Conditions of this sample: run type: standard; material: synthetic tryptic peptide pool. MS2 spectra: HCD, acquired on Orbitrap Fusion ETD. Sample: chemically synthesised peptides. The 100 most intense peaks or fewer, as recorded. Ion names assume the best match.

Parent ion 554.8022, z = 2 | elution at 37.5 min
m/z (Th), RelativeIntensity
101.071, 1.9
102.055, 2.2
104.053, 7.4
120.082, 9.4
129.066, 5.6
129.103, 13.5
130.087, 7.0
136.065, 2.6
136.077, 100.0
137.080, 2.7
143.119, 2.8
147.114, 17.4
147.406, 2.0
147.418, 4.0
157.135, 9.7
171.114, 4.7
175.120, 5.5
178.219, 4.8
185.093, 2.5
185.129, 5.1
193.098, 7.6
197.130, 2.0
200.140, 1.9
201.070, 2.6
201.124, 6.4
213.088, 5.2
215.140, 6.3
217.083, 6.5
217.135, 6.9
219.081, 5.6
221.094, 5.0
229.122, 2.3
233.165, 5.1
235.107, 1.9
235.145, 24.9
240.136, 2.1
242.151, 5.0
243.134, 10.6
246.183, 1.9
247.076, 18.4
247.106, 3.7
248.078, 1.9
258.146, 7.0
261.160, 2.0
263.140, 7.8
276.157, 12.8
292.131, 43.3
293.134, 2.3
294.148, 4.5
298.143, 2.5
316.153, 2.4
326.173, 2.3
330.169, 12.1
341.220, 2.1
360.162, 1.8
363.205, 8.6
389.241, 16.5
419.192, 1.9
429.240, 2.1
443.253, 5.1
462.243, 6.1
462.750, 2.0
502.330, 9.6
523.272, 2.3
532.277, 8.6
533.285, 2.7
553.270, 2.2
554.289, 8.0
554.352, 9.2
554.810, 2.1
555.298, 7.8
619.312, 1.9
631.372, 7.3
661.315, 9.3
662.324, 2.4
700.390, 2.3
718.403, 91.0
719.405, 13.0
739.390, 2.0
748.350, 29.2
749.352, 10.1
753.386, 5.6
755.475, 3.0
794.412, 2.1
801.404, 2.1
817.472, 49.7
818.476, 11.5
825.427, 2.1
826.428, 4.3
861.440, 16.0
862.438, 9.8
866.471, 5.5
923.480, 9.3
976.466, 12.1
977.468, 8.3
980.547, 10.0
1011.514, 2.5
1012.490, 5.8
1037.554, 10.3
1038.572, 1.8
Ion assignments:
  147.114 y1 +K
  276.157 y2 +E
  389.241 y3 +L
  502.330 y4 +I
  631.372 y5 +E
  718.403 y6 +S
  817.472 y7 +V
  980.547 y8 +Y
  292.131 b2 +QY
  129.103 y1-18
  130.087 y1-17
  258.146 y2-18
  700.390 y6-18
  101.071 a1
  363.205 a3
  215.140 EI-28 internal
  217.083 SE internal
  235.145 YV-28 internal
  243.134 EI internal
  263.140 YV internal
  298.143 VSE-18 internal
  316.153 VSE internal
  330.169 SEI internal
  429.240 VSEI internal
  443.253 SEIL internal
  102.055 immonium E
  136.077 immonium Y
  137.080 immonium Y 13C
  293.134 b2 13C
  719.405 y6 13C
  818.476 y7 13C
Putative peptide: QYVSEILEK (confidence 0.99)
Elemental formula: C50H81N11O17 | Error: +7.8 ppm | Intensity explained: 58% | Bonds covered: 8 of 8 | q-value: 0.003 | Precursor neutral mass: 1107.590 Da